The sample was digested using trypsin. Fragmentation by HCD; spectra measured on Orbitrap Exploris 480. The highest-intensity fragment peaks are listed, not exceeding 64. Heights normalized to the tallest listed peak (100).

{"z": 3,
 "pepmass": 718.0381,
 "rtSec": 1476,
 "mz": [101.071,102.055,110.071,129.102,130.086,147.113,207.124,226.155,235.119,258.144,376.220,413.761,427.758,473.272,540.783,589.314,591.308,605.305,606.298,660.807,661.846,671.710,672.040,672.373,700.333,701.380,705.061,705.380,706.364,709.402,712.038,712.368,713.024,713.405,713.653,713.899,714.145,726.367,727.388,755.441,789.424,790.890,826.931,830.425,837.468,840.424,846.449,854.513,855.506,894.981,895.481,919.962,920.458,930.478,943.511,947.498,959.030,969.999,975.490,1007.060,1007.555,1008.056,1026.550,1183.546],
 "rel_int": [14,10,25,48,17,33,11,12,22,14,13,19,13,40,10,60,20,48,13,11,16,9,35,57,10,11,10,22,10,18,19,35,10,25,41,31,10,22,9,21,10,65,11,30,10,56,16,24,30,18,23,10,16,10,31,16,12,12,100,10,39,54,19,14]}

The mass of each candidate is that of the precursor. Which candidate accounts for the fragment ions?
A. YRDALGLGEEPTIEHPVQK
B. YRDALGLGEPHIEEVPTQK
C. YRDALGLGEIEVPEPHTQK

Answer: B
Compare the matched b and y ions: 5 for A, 16 for B and 6 for C.

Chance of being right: 0.99
Annotation: 147.113 (y1) | 376.220 (y3) | 473.272 (y4) | 701.380 (y6) | 830.425 (y7) | 943.511 (y8) | 540.783 (y9 2+) | 589.314 (y10 2+) | 789.424 (b7) | 846.449 (b8) | 975.490 (b9) | 605.305 (b11 2+) | 661.846 (b12 2+) | 726.367 (b13 2+) | 790.890 (b14 2+) | 840.424 (b15 2+) | 129.102 (y1-H2O) | 130.086 (y1-NH3) | 258.144 (y2-NH3) | 947.498 (a9) | 712.038 (precursor-H2O 3+) | 712.368 (precursor-NH3 3+) | 207.124 (PH-CO internal) | 235.119 (PH internal) | 101.071 (imm. Q) | 102.055 (imm. E) | 110.071 (imm. H)